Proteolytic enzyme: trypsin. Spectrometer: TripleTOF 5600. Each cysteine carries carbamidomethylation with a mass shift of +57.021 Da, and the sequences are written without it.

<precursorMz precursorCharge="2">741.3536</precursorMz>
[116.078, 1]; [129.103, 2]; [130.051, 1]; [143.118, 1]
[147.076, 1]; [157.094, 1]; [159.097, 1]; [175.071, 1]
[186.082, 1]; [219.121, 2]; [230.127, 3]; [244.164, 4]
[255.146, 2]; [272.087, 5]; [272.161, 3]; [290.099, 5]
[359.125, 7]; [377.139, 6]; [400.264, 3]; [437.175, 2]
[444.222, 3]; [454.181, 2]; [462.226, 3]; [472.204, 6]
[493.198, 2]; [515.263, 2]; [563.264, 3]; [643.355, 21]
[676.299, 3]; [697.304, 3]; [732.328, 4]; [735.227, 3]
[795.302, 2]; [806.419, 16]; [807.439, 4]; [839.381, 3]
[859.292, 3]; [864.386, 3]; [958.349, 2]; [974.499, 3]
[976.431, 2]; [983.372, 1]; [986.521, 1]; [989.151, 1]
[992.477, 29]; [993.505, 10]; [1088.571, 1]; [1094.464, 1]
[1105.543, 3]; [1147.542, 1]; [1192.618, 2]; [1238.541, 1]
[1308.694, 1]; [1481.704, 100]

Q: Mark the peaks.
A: 129.103 (y1-H2O), 147.076 (a2), 175.071 (b2), 244.164 (y2), 272.087 (b3-H2O), 290.099 (b3), 359.125 (b4-H2O), 400.264 (y3), 472.204 (b5-H2O), 643.355 (y6), 676.299 (b6), 806.419 (y7), 974.499 (y8-H2O), 992.477 (y8), 1088.571 (y9-NH3), 1192.618 (y10), 1238.541 (b11), 1481.704 (parent)

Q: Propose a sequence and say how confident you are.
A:
  SSDSIWYGADRPK: 99%

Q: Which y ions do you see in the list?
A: y2, y3, y6, y7, y8 and y10.

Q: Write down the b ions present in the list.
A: b2, b3, b6 and b11.